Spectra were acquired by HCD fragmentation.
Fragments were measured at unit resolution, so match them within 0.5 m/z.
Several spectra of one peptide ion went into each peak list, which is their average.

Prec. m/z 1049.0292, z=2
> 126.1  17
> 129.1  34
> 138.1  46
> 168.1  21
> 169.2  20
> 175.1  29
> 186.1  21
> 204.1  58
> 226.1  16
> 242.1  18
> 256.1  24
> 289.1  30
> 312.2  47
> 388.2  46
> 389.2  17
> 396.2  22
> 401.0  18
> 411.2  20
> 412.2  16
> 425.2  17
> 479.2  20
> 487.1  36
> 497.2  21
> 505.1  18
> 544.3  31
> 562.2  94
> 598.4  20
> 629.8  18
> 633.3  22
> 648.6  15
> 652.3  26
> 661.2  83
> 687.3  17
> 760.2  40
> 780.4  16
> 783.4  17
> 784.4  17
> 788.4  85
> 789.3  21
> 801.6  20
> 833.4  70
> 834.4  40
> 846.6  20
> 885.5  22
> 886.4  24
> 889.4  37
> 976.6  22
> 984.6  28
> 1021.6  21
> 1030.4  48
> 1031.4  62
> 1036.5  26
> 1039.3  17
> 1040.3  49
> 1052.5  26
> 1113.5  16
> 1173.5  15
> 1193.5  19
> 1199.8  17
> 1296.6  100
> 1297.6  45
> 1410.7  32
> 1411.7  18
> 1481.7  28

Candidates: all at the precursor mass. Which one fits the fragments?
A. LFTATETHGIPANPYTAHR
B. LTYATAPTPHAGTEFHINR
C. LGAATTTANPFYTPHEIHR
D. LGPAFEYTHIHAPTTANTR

C, which is LGAATTTANPFYTPHEIHR. b and y ions with a match: 4 for A, 3 for B, 14 for C and 4 for D.

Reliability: near certain
Matched peaks:
ion	m/z
y1	175.1
b3	242.1
y2	312.2
b5-H2O	396.2
y3	425.2
b6-H2O	497.2
b7-H2O	598.4
b8	687.3
b9-H2O	783.4
b9-NH3	784.4
y6	788.4
y6 M+1	789.3
y7	889.4
precursor-H2O++	1040.3
y8	1052.5
y10	1296.6
y10 M+1	1297.6
y11	1410.7
y11 M+1	1411.7
y12	1481.7